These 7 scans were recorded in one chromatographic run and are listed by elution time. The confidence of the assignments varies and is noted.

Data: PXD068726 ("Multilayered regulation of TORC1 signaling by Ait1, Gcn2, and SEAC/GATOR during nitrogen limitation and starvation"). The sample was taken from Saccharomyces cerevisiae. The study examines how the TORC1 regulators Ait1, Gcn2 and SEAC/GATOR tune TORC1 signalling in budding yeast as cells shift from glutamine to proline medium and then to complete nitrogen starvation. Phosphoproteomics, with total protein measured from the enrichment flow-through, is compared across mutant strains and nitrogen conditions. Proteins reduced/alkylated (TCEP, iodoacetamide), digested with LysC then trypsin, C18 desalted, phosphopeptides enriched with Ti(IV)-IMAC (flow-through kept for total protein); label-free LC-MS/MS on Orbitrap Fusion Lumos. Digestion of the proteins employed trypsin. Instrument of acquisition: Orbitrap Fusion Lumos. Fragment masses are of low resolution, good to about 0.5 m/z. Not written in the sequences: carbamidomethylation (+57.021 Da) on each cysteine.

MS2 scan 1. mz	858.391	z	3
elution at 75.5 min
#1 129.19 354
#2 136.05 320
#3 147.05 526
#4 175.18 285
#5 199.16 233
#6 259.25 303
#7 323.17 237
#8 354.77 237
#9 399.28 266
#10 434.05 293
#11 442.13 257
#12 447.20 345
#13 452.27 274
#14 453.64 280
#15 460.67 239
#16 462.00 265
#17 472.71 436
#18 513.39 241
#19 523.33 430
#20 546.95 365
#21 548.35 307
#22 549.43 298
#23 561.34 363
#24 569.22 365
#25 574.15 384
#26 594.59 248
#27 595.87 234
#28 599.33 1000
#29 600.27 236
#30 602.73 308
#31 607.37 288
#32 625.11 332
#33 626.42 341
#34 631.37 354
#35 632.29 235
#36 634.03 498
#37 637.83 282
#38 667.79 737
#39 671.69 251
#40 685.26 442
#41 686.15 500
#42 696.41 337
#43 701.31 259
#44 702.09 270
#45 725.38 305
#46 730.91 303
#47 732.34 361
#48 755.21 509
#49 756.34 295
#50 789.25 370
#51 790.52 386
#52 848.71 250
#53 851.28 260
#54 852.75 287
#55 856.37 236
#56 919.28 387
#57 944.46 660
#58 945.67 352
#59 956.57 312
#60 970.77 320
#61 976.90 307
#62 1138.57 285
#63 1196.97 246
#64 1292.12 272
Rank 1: RNQSLSSPS(ph)ESSSSNPTDFSHIK picked at isotope +1
Assignment confidence: 20%
Other contenders: RNQSLSSPSES(ph)SSSNPTDFSHIK picked at isotope +1 [15%]; RNQSLSSPSESSSS(ph)NPTDFSHIK picked at isotope +1 [15%]; RNQSLSS(ph)PSESSSSNPTDFSHIK picked at isotope +1 [15%]; another sequence or form [35%]
Marked peaks, taking the likeliest candidate: 136.05 is b2^2+; 147.05 is y1; 199.16 is y3^2+; 399.28 is b3; 472.71 is y8^2+; 599.33 is b5; 600.27 is b5 M+1; 631.37 is y5; 696.41 is y19^3+; 725.38 is y20^3+; 944.46 is y8

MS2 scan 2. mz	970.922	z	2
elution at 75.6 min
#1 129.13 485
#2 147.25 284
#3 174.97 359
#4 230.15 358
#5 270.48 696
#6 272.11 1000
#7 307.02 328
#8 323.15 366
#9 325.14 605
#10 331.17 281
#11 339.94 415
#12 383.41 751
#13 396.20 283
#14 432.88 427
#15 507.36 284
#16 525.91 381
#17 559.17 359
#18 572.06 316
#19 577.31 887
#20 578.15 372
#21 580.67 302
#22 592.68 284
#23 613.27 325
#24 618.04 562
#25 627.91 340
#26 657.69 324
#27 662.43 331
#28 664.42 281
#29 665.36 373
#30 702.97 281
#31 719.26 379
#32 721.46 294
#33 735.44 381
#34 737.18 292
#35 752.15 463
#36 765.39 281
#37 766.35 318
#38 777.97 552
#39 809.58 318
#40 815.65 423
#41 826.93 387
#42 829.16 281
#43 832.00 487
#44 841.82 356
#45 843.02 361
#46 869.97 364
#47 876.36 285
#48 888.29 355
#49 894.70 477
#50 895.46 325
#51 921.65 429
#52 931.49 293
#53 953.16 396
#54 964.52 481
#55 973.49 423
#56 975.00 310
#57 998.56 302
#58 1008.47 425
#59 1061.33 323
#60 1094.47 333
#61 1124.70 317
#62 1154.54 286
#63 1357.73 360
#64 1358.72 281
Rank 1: SLSSQS(ph)FDNETSPAHPR picked at isotope +1
Assignment confidence: 40%
Other contenders: S(ph)LSSQSFDNETSPAHPR picked at isotope +1 [25%]; SLSS(ph)QSFDNETSPAHPR picked at isotope +1 [20%]; SLS(ph)SQSFDNETSPAHPR picked at isotope +1 [15%]
Marked peaks, taking the likeliest candidate: 174.97 is y1; 272.11 is y2; 577.31 is y5; 578.15 is y5 M+1; 664.42 is y6; 719.26 is b7-H3PO4 or y12^2+; 765.39 is y7; 826.93 is y14^2+; 876.36 is y8-H2O; 894.70 is y8; 921.65 is p-H3PO4^2+; 1008.47 is y9

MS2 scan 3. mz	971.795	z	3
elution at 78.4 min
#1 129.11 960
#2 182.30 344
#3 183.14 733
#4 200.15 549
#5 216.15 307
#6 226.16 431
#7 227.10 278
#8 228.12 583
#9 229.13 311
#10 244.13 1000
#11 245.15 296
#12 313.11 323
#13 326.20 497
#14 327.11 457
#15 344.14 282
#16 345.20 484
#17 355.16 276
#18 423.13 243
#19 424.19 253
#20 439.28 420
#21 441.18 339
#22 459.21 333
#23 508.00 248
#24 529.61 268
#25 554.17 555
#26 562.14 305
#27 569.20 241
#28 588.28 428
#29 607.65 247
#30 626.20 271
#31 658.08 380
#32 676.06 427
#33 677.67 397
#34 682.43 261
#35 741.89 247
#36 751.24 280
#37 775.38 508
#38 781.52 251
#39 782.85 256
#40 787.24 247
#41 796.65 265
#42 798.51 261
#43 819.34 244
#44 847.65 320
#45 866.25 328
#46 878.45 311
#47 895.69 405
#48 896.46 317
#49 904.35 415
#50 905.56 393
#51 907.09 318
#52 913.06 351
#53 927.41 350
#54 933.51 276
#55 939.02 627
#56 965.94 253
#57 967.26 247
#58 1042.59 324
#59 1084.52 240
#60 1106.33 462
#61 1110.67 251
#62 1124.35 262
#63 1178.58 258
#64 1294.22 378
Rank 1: QVGSSKPEVIDLDTES(ph)DQESTNKTPK picked at isotope +1
Assignment confidence: 35%
Other contenders: QVGSSKPEVIDLDT(ph)ESDQESTNKTPK picked at isotope +1 [30%]; QVGSS(ph)KPEVIDLDTESDQESTNKTPK picked at isotope +1 [15%]; another sequence or form [20%]
Marked peaks, taking the likeliest candidate: 129.11 is y1-H2O; 200.15 is a2; 226.16 is y2-H2O; 228.12 is b2; 244.13 is y2; 344.14 is a4; 345.20 is y3; 355.16 is b4-NH3; 441.18 is b5-H2O; 459.21 is b5; 554.17 is y14^3+; 569.20 is b6-H2O or y5-H2O; 775.38 is y7; 781.52 is y14-H3PO4^2+; 847.65 is y22^3+; 904.35 is y8; 939.02 is p-H3PO4^3+; 1178.58 is y21-H3PO4^2+; 1294.22 is y24-H3PO4^2+

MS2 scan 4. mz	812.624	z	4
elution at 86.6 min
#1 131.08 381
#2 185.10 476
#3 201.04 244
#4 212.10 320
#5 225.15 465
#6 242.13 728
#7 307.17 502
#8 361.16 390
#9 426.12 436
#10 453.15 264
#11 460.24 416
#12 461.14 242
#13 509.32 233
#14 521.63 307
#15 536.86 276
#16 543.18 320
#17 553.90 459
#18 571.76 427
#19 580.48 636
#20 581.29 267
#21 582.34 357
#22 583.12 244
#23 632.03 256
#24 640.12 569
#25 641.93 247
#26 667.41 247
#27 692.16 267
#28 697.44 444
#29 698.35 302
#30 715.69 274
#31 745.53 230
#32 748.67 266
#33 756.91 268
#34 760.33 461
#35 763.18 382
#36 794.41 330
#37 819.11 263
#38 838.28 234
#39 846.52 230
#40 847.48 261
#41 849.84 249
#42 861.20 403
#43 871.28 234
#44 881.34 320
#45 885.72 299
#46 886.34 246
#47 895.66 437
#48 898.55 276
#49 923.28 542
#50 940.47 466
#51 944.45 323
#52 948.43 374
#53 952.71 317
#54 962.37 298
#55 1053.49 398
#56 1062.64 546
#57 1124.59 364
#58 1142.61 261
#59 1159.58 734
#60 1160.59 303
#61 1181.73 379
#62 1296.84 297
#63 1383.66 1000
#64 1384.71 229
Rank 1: EDAHEDPVS(ph)PKAGSEEEISPNSTSNVVVSR picked at isotope +1
Assignment confidence: 50%
Other contenders: EDAHEDPVSPKAGS(ph)EEEISPNSTSNVVVSR picked at isotope +1 [20%]; EDAHEDPVSPKAGSEEEIS(ph)PNSTSNVVVSR picked at isotope +1 [20%]
Marked peaks, taking the likeliest candidate: 361.16 is y3; 453.15 is b4; 460.24 is y4; 580.48 is y11^2+; 697.44 is y20^3+; 760.33 is y7; 871.28 is b16-NH3^2+ or b16-H2O^2+; 895.66 is b17-H3PO4^2+; 944.45 is b17^2+; 948.43 is y9; 962.37 is b9-H3PO4; 1062.64 is y10; 1142.61 is y11-NH3; 1159.58 is y11; 1160.59 is y11 M+1

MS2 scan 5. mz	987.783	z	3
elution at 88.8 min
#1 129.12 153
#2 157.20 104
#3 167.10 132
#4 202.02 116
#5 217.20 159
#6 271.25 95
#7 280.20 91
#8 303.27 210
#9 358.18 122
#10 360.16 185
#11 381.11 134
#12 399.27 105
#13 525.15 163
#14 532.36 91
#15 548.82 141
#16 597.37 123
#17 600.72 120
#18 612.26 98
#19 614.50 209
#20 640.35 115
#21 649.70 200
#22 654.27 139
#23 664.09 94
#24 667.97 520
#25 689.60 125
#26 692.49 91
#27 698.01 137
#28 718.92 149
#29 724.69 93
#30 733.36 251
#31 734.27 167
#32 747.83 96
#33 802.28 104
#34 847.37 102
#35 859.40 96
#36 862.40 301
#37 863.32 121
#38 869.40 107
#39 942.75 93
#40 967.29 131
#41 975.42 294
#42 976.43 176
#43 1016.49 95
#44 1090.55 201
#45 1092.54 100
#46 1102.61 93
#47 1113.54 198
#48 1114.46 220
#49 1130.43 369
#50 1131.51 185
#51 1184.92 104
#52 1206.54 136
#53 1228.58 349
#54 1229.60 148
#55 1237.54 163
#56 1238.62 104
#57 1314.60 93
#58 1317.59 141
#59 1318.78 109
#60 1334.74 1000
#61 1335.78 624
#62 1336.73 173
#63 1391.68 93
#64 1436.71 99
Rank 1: NRANS(ph)STSSENPSLTPFDIESNNDRK picked at isotope +1
Assignment confidence: 35%
Other contenders: NRANSS(ph)TSSENPSLTPFDIESNNDRK picked at isotope +1 [30%]; NRANSST(ph)SSENPSLTPFDIESNNDRK picked at isotope +1 [10%]; NRANSSTS(ph)SENPSLTPFDIESNNDRK picked at isotope +1 [10%]
Marked peaks, taking the likeliest candidate: 129.12 is y1-H2O; 271.25 is b2; 303.27 is y2; 532.36 is y4; 612.26 is b6-H3PO4; 614.50 is b12-H3PO4^2+; 667.97 is y11^2+; 698.01 is b13-H2O^2+; 733.36 is y6; 862.40 is y7; 863.32 is y7 M+1; 975.42 is y8; 976.43 is y8 M+1; 1016.49 is b10-H3PO4; 1090.55 is y9; 1114.46 is b10; 1130.43 is b11-H3PO4; 1131.51 is b11-H3PO4 M+1; 1228.58 is b11; 1229.60 is b11 M+1; 1237.54 is y10; 1238.62 is y10 M+1; 1314.60 is b13-H3PO4; 1317.59 is y11-NH3; 1318.78 is y11-NH3 M+1; 1334.74 is y11; 1335.78 is y11 M+1

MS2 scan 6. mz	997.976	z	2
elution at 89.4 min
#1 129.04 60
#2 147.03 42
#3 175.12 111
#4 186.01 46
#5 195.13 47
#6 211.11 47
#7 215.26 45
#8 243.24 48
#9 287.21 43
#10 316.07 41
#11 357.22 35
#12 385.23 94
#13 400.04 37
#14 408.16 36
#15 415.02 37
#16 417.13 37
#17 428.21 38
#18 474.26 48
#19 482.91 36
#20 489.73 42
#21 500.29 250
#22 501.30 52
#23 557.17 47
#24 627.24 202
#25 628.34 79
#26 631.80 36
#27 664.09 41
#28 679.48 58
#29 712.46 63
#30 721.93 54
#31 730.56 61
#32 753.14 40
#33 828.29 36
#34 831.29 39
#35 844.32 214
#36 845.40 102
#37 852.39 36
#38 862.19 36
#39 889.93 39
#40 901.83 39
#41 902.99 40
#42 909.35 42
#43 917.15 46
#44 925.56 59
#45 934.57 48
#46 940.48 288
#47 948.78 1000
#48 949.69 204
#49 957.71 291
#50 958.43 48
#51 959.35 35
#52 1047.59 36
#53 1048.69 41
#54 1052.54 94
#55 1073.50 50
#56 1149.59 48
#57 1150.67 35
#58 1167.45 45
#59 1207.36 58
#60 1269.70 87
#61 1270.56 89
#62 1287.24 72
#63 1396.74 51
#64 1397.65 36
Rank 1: RLDDQTDVEQS(ph)PLLER picked at isotope +1
Assignment confidence: 99%
Formula: C79H133N24O34P
Backbone bonds with an ion: 7 of 15
Marked peaks: 129.04 is a1; 175.12 is y1; 287.21 is y2-NH3; 357.22 is a3; 385.23 is b3; 417.13 is y3; 500.29 is b4; 501.30 is b4 M+1; 627.24 is y5; 628.34 is b5; 712.46 is b6-NH3; 844.32 is b7; 845.40 is b7 M+1; 925.56 is b8-H2O; 948.78 is p-H3PO4^2+; 1052.54 is y9-H3PO4; 1269.70 is b11-H3PO4; 1396.74 is y12-H3PO4; 1397.65 is y12-H3PO4 M+1

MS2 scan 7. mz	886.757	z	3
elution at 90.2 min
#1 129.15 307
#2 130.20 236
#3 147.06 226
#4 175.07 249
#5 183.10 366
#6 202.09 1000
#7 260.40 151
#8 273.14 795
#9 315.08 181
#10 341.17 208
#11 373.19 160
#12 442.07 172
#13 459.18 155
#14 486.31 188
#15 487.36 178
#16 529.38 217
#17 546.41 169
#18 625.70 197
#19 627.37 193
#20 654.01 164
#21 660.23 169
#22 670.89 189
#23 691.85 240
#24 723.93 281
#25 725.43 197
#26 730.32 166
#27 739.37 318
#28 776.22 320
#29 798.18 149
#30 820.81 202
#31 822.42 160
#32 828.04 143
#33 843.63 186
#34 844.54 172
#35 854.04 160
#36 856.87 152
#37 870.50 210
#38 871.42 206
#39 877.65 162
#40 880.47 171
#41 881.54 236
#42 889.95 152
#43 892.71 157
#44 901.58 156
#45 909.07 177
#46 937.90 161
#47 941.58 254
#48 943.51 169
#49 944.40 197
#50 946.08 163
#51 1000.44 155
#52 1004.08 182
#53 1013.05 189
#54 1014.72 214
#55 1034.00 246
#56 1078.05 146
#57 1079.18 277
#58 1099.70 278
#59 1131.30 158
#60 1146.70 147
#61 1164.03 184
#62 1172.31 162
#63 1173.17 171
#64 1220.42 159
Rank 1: SNAIGAQTQSNKETTS(ph)DNEDLLIK picked at isotope +1
Assignment confidence: 35%
Other contenders: SNAIGAQTQSNKETT(ph)SDNEDLLIK picked at isotope +1 [25%]; SNAIGAQTQSNKET(ph)TSDNEDLLIK picked at isotope +1 [15%]; SNAIGAQTQS(ph)NKETTSDNEDLLIK picked at isotope +1 [5%]; another sequence or form [20%]
Marked peaks, taking the likeliest candidate: 129.15 is y1-H2O; 147.06 is y1; 202.09 is b2; 273.14 is b3; 373.19 is y3; 486.31 is y4; 730.32 is y6; 739.37 is y19^3+; 854.04 is p-H3PO4^3+; 880.47 is p-H2O^3+; 909.07 is y16-H3PO4^2+; 941.58 is y8-H2O or b10-NH3